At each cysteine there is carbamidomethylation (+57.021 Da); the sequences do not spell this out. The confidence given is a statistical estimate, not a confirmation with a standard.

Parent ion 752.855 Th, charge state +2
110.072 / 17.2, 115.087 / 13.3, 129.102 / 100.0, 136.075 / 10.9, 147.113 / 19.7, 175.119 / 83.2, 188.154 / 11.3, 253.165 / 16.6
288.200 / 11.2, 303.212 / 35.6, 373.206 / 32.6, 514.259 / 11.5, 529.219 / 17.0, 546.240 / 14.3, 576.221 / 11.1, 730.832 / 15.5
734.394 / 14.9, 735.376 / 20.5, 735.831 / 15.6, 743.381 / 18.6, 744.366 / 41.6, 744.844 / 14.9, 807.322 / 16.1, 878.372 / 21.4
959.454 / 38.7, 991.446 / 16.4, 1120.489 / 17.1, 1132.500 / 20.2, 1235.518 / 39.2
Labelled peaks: 175.12 -> y1 +R, 546.24 -> y4 +PNC, 807.32 -> y6 +TC, 878.37 -> y7 +A, 991.45 -> y8 +L, 1120.49 -> y9 +E, 1235.52 -> y10 +D, 514.26 -> b4, 959.45 -> b8, 529.22 -> y4-NH3, 253.17 -> b2-NH3
Possible peptides:
#1 LRDELATCPNCR | 0.99
Molecular formula: C59H101N21O21S2
Explained intensity: 41%
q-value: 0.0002
Residues the ladder does not order: L1-R2, T7-C8, P9-C11

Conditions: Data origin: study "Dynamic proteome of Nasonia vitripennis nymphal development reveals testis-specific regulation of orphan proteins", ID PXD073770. This one is from Nasonia vitripennis. The digest was prepared with trypsin. Analysis was carried out on Q Exactive HF.